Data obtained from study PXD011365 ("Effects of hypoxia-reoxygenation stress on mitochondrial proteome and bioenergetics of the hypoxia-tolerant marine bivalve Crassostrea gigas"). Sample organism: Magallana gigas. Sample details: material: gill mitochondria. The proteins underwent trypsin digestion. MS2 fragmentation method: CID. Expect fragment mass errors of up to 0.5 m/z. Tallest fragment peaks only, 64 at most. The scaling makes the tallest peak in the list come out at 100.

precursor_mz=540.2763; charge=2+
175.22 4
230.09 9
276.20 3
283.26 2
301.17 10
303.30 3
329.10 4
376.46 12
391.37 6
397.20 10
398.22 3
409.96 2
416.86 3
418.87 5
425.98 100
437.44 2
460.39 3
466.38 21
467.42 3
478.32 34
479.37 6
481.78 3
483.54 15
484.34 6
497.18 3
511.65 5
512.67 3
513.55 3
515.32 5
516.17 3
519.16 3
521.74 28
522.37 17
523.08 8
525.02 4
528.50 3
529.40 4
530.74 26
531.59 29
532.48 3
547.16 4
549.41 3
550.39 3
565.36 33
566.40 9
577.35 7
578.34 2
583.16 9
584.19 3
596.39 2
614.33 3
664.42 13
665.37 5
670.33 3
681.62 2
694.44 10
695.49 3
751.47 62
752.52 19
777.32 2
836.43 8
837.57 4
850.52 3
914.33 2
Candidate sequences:
1. GGDVGEVYKR: 99%
Modified residues: none; Chemical formula: C46H74N14O16; Calculated mass: 1078.5407 Da; Share of listed intensity explained: 58%; Neutral mass: 1078.538 Da
Annotated peaks: y1 175.22, y2 303.30, y3 466.38, y4 565.36, y5 694.44, y6 751.47, y6(2+) 376.46, y7 850.52, y7(2+) 425.98, y8(2+) 483.54, b3 230.09, b4 329.10, b6 515.32, b7 614.33, b8 777.32, b6-H2O 497.18, b7-H2O 596.39, a4 301.17, p-H2O(2+) 531.59, y3 M+1 467.42, y4 M+1 566.40, y5 M+1 695.49, y6 M+1 752.52